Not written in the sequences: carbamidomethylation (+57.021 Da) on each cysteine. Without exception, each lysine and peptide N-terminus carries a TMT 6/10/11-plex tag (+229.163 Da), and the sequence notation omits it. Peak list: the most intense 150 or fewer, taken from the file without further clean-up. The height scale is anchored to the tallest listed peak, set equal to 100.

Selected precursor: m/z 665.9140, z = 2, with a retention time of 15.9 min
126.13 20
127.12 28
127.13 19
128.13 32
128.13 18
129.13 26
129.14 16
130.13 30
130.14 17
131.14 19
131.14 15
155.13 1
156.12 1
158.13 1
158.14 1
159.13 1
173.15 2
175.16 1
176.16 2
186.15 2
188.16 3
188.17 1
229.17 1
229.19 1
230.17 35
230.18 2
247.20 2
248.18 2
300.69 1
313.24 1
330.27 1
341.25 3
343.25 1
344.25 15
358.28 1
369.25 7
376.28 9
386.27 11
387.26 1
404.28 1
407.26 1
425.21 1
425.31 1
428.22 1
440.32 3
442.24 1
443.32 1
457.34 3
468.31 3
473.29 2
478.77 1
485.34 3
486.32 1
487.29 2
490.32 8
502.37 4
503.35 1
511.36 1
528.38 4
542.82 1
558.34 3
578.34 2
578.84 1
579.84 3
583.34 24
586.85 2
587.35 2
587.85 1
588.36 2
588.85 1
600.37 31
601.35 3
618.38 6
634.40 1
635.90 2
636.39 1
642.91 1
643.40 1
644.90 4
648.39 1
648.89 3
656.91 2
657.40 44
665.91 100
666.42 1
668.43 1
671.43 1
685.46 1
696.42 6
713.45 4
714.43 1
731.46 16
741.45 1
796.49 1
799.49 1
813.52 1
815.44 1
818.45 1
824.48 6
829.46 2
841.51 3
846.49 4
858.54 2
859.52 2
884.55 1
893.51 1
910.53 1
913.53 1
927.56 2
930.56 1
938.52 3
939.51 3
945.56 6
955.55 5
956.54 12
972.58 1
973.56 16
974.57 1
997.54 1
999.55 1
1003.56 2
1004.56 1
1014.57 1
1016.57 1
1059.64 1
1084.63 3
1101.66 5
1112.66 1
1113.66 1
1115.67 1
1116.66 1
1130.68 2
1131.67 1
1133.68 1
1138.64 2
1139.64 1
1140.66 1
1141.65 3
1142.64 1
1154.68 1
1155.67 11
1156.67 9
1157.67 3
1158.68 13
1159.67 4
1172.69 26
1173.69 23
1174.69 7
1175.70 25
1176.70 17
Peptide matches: {"RVDIQNK": "very strong, 99%"}
PTMs: only the fixed ones
Monoisotopic mass: 1329.8134 Da
Mass error: +0.0 ppm
Bonds covered: 6 of 6
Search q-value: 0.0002
From protein: Purine rich element binding protein A (Pura, A0A8I5YBE8)
Position in protein: 64-70
Species: Rattus norvegicus
Measured neutral mass: 1329.813 Da
Explained peaks:
  665.91 parent^2
  657.40 parent-17^2
  230.17 tag ion
  128.13 tag reporter
  600.37 b3
  130.13 tag reporter
  127.12 tag reporter
  129.13 tag reporter
  583.34 b3-17
  126.13 tag reporter
  127.13 tag reporter
  131.14 tag reporter
  128.13 tag reporter
  130.14 tag reporter
  731.46 y4
  129.14 tag reporter
  131.14 tag reporter
  386.27 b1
  376.28 y1
  490.32 y2
  618.38 y3
  696.42 b4-17
  824.48 b5-17
  945.56 y6
  955.55 b6
  846.49 y5
  713.45 b4
  601.35 y3-17
  485.34 b2
  468.31 b2-17
  841.51 b5
  457.34 a2
  938.52 b6-17
  656.91 parent-18^2
  473.29 y2-17
  927.56 a6
  829.46 y5-17
  813.52 a5
  714.43 y4-17
  685.46 a4
  666.42 parent^2 13C
  358.28 a1

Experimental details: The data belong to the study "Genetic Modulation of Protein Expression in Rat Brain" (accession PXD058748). The sample is from Rattus norvegicus. The sample: material: whole brain. The digesting enzyme was trypsin. Fragmentation was carried out by HCD, with Orbitrap Fusion as the instrument.